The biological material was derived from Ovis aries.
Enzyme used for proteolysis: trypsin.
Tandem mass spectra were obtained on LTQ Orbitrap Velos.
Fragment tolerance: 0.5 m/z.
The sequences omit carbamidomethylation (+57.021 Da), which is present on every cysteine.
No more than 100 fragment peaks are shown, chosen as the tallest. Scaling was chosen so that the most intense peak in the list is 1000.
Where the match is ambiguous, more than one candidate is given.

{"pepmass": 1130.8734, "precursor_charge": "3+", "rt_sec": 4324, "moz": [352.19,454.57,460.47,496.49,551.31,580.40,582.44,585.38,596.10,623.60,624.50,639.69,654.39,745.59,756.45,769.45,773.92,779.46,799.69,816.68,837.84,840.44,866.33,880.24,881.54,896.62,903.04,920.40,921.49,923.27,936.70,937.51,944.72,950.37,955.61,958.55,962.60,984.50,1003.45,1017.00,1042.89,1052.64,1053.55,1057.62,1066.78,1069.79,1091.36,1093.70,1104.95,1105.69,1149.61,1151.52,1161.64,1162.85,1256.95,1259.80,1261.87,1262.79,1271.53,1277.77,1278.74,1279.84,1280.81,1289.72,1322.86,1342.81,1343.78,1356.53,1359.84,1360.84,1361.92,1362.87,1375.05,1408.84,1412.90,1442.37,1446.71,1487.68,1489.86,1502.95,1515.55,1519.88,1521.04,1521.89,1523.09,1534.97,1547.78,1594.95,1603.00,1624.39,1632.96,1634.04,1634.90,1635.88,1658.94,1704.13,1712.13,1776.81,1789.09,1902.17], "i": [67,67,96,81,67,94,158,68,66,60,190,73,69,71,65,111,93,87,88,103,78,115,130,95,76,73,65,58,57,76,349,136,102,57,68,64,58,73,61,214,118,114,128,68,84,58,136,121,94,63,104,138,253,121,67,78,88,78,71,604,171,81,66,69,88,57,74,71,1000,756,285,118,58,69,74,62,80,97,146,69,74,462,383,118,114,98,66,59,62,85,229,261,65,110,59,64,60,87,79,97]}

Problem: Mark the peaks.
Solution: 460.47 = y4, 624.50 = b6, 745.59 = b14++, 799.69 = y7-NH3, 816.68 = y7, 880.24 = b17++, 936.70 = b18++, 944.72 = y8, 1057.62 = y19++, 1104.95 = y9, 1161.64 = y10, 1259.80 = b12-H2O, 1277.77 = b12, 1278.74 = b12 isotope, 1342.81 = y12-NH3, 1359.84 = y12, 1360.84 = y12 isotope, 1408.84 = b26++, 1489.86 = b14, 1519.88 = y13, 1521.04 = y13 isotope, 1534.97 = y28++, 1603.00 = b15, 1632.96 = y14, 1634.04 = y14 isotope, 1789.09 = y16, 1902.17 = y17

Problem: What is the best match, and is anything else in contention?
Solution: KPPDADGCLHADPDLGVLCPTGCQLQDTLVK
ID confidence: very high, 99%
Alternatives: -

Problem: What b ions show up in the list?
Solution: b6, b12, b14, b15, b17, b18 and b26.

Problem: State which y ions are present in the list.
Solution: y4, y7, y8, y9, y10, y12, y13, y14, y16, y17, y19 and y28.